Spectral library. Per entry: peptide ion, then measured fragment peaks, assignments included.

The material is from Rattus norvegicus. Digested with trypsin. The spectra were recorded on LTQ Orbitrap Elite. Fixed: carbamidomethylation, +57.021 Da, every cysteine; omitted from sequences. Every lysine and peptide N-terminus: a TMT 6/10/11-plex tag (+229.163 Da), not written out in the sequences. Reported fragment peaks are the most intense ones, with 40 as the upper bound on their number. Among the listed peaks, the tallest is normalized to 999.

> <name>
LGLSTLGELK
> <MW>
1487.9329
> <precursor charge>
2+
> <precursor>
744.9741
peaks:
120.081 [84]
136.076 [113]
175.119 [98]
176.159 [88]
188.160 [58]
230.170 [999] = cleaved tag
315.259 [193] = a1
317.202 [58]
343.254 [224] = b1
376.276 [361] = y1
400.276 [189] = b2
417.246 [98]
485.365 [82] = a3
489.359 [168] = y2
504.335 [119]
513.360 [141] = b3
600.392 [111] = b4
617.420 [85]
618.399 [52] = y3
632.346 [176]
675.424 [193] = y4
701.440 [131] = b5
719.379 [83]
735.966 [63] = precursor-H2O++
764.487 [67]
788.509 [86] = y5
799.941 [113]
814.522 [70] = b6
871.544 [85] = b7
889.556 [99] = y6
976.587 [161] = y7
1000.587 [180] = b8
1037.048 [118]
1113.668 [65] = b9
1146.695 [189] = y9
1147.609 [56]
1259.776 [80]
1330.813 [142]
1331.817 [262]
1333.822 [282]
Chance of being right: 99%